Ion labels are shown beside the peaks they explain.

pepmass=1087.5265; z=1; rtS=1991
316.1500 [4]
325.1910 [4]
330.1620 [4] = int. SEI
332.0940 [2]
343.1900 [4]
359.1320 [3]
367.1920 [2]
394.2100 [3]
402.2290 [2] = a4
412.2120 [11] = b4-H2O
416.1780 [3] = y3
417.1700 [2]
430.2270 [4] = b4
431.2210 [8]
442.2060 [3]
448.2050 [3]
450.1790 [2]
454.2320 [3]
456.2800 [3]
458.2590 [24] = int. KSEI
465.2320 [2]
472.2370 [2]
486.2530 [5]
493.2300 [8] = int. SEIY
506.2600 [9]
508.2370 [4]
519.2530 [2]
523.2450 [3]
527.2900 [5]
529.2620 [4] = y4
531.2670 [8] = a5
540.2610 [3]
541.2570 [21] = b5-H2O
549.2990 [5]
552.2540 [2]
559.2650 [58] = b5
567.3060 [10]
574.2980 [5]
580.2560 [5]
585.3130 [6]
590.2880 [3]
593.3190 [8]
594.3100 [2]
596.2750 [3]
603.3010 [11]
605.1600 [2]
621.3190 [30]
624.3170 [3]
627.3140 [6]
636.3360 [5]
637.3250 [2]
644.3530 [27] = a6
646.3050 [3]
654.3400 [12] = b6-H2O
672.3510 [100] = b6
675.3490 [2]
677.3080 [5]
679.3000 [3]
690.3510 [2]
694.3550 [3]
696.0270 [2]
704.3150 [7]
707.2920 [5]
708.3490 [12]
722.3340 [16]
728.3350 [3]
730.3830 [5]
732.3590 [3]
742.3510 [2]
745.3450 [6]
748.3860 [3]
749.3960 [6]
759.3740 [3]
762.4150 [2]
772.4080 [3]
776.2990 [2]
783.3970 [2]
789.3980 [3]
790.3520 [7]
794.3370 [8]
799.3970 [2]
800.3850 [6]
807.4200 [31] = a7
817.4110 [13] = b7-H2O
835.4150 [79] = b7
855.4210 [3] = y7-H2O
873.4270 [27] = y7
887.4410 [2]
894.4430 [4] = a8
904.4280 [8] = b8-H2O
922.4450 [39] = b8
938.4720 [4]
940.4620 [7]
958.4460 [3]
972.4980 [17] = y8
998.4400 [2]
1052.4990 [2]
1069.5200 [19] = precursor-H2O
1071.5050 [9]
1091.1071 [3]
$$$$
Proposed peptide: DVKSEIYSF [99%]
PTMs: none; Share of listed intensity explained: 60%; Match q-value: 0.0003; Source protein: Mixed lineage kinase domain-like protein (MLKL, Q8NB16); Protein positions: 390-398; Precursor neutral mass: 1086.519 Da; Order not fixed by the main ion series: K3-S4

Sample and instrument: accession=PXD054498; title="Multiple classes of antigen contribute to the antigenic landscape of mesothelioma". The sample is from Homo sapiens. Recorded for this sample: material: pleural effusion cells; clinical group: epithelioid malignant pleural mesothelioma; extract: HLA class I peptides (W6/32 immunoprecipitation). The peptides went into the measurement without being digested by a protease. Which instrument? Bruker Daltonics timsTOF series.